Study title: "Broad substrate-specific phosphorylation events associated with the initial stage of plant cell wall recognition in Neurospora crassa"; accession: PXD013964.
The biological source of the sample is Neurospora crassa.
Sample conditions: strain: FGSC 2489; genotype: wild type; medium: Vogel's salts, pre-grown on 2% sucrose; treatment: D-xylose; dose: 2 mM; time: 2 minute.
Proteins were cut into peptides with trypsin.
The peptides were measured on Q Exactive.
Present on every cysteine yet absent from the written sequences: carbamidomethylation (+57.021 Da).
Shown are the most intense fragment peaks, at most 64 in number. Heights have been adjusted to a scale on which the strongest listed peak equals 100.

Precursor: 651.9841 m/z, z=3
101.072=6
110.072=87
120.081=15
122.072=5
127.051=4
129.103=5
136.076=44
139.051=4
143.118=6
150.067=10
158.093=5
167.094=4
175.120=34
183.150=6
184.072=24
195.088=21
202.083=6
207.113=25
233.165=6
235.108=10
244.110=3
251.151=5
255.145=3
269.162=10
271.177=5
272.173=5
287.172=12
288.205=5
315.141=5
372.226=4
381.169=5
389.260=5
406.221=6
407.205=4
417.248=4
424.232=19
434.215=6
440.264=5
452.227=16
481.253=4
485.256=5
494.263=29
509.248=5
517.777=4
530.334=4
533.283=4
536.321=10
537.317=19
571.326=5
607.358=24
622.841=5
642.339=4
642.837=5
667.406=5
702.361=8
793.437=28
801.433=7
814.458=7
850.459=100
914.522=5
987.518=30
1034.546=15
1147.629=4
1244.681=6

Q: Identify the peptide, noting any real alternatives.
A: YAEGSDSPIGYFHLLER
Match confidence: near certain, 98%

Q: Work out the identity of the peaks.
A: y1 175.120, y3 417.248, y4 530.334, y6 814.458, y8 1034.546, y8(2+) 517.777, y9 1147.629, y10 1244.681, y10(2+) 622.841, b2 235.108, y1-17 158.093, a2 207.113, imm(H) 110.072, imm(F) 120.081, imm(Y) 136.076

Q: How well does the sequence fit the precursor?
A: Error +1.9 ppm vs. calculated m/z 651.9829.

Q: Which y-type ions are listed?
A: y1, y3, y4, y6, y8, y9 and y10.

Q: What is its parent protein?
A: 5'-deoxynucleotidase (NCU04470, Q7RYD7), residues 46 to 62.

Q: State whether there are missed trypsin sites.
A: Count: 0.